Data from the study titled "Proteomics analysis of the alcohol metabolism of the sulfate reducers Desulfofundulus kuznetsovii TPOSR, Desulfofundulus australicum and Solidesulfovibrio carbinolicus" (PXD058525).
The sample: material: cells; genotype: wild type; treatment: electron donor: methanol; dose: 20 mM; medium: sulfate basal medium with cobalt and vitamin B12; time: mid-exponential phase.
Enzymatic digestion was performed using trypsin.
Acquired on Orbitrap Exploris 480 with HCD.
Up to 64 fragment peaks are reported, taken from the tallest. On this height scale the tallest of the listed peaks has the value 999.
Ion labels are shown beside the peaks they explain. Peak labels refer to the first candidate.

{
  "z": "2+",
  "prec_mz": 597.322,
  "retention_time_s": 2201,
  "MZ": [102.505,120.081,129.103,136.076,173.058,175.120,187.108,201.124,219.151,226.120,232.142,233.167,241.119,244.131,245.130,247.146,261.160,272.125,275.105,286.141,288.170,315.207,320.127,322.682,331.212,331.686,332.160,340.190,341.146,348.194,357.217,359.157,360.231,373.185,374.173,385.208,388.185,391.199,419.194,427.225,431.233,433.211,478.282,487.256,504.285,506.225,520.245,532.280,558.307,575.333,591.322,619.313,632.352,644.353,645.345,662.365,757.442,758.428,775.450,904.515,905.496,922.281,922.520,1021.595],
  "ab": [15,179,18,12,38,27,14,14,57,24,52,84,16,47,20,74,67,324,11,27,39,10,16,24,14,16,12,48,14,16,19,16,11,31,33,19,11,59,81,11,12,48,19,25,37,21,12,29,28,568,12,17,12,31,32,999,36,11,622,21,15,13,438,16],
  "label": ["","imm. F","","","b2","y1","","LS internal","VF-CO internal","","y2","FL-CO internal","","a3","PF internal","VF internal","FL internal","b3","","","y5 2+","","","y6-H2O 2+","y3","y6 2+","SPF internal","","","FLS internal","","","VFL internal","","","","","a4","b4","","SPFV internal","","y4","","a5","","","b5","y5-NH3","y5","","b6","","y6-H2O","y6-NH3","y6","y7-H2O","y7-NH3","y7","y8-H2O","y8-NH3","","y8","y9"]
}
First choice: GDVFLSPFVGR
Estimated confidence: 0.99
PTMs: none; Chemical formula: C56H84N14O15; Share of listed intensity explained: 89%; Protein match: Transaldolase (C3Y92_19340, A0A4P6HR27); Neutral mass: 1192.629 Da; Residues the ladder does not order: G1-D2